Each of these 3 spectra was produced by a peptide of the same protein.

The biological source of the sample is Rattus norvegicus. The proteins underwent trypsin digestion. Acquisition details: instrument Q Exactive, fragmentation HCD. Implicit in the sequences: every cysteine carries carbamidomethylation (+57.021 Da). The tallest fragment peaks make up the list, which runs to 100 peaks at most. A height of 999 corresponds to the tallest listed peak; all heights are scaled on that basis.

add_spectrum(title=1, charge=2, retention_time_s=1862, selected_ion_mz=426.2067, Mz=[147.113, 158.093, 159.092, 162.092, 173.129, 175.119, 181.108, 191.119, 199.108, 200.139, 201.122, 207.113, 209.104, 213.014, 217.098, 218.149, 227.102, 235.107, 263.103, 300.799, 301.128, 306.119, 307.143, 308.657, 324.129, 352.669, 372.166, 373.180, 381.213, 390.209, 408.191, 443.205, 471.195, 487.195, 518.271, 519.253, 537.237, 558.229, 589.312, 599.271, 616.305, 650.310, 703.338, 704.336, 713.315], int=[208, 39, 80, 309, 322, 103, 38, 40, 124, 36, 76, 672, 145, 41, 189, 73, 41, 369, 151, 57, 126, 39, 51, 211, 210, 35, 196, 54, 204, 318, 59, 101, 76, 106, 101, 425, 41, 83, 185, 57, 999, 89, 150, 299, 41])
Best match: FDAHYAK
Confidence in the match: very strong, 99%
Other contenders: n/a
Peak identities:
235.107: a2+
704.336: y6+
324.129: internal DAH
147.113: y1+
381.213: y3+
372.166: internal AHY
589.312: y5+
263.103: b2+
487.195: internal DAHY
518.271: y4+
443.205: a4+
201.122: y2-NH3+
471.195: b4+
218.149: y2+
200.139: y2-H2O+
352.669: y6++

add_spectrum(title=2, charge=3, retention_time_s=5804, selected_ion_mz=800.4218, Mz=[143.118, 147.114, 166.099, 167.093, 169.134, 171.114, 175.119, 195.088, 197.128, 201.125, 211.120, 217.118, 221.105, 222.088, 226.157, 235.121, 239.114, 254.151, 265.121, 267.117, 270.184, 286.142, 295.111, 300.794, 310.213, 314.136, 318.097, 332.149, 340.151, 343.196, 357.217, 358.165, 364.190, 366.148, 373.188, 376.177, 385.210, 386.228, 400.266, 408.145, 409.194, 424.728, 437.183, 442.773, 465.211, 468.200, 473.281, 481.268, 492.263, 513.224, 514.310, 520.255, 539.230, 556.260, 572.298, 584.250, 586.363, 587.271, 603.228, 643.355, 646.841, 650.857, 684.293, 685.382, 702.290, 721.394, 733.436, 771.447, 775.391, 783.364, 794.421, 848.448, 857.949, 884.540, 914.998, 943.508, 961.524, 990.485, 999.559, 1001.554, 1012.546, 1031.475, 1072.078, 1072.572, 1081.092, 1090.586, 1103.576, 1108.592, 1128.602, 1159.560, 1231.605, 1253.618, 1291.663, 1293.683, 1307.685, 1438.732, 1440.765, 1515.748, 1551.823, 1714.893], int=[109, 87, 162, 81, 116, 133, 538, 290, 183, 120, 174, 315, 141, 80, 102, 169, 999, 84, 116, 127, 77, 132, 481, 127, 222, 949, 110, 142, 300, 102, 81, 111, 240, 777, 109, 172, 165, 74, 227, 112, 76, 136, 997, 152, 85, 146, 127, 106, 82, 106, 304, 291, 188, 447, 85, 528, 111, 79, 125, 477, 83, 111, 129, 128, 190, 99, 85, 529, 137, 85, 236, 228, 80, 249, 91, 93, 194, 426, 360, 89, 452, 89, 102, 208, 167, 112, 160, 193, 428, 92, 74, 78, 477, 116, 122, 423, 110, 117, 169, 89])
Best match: HTHPVLYLFYEDIKENPKR
Confidence in the match: very strong, 99%
Other contenders: n/a
Peak identities:
239.114: b2+
175.119: y1+
771.447: y6+
643.355: y5+
1291.663: y10+
1012.546: y16++
1128.602: y9+
1438.732: y11+
999.559: y8+
514.310: y4+
884.540: y7+
794.421: precursor-H2O+++
848.448: b7+
400.266: y3+
310.213: internal PVL
1072.572: y17-NH3++
961.524: b8+
1108.592: b9+
197.128: internal PV
211.120: a2+
376.177: b3+
1551.823: y12+
235.121: internal HP
1081.092: y17++
442.773: y7++
221.105: b2-H2O+
424.728: b7++
685.382: b6+
473.281: internal PVLY
1515.748: b12+
169.134: internal PV-CO
1090.586: b9-H2O+
408.145: internal YED
586.363: internal PVLYL
358.165: b3-H2O+
481.268: b8++
1072.078: y17-H2O++
226.157: internal PK
343.196: b6++
943.508: b8-H2O+
1714.893: y13+
733.436: internal PVLYLF
572.298: b5+
357.217: internal DIK
857.949: y13++
386.228: y6++

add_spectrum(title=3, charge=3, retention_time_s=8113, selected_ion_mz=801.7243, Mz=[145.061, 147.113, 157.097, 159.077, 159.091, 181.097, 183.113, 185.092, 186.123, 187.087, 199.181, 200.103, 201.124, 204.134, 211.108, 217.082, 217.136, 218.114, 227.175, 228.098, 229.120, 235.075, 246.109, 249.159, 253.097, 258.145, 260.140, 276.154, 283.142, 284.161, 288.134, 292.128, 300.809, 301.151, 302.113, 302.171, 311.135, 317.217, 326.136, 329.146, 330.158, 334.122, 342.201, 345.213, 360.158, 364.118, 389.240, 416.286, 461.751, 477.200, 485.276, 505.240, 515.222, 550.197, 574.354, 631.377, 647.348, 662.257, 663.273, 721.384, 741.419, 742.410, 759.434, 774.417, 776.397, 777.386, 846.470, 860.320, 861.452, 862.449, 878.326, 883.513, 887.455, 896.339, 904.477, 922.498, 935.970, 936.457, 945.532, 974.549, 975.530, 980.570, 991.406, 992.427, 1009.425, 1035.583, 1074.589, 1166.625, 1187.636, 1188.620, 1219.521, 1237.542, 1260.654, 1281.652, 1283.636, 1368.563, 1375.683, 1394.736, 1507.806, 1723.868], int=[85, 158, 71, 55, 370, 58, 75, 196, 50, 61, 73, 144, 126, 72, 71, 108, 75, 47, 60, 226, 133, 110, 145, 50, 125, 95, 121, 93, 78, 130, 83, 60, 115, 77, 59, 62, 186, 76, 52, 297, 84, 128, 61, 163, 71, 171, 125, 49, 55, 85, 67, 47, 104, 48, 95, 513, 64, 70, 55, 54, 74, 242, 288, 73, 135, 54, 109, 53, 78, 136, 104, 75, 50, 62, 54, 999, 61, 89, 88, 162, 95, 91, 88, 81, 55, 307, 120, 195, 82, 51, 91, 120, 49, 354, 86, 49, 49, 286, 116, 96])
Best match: SGTTWM(+15.99)SEILDMIYQGGKLEK
Confidence in the match: very strong, 99%
Other contenders: n/a
Peak identities:
922.498: y8+
631.377: y6+
159.091: immonium W
1281.652: y11+
1035.583: y9+
329.146: b4-H2O+
759.434: y7+
1394.736: y12+
742.410: y7-NH3+
228.098: b3-H2O+
1166.625: y10+
364.118: internal M(+15.99)SE
147.113: y1+
246.109: b3+
862.449: y15++
229.120: internal LD
334.122: internal WM(+15.99)
201.124: internal LD-CO
389.240: y3+
260.140: internal TW-CO
1237.542: b11+
1507.806: y13+
235.075: internal M(+15.99)S
217.082: internal SE
878.326: b8-H2O+
515.222: b5-H2O+
1723.868: y15+
574.354: y5+
258.145: y2-H2O+
276.154: y2+
1219.521: b11-H2O+
991.406: b9-H2O+
477.200: internal M(+15.99)SEI
145.061: b2+
288.134: internal TW
741.419: y7-H2O+
199.181: internal IL-CO
360.158: internal LDM
662.257: b6-H2O+
896.339: b8+
935.970: y16++
342.201: internal ILD
227.175: internal IL
292.128: internal YQ
1009.425: b9+
159.077: internal GT
461.751: y8++
904.477: y8-H2O+
186.123: internal GK
1368.563: b12+
550.197: internal WM(+15.99)SE
218.114: a3+

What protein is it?
Sulfotransferase 1A1 (Sult1a1, P17988).

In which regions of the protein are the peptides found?
SGTTWMSEILDMIYQGGKLEK (45-65), HTHPVLYLFYEDIKENPKR (180-198), FDAHYAK (272-278).

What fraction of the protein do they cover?
The protein has 291 residues and they cover 47 of them (16%).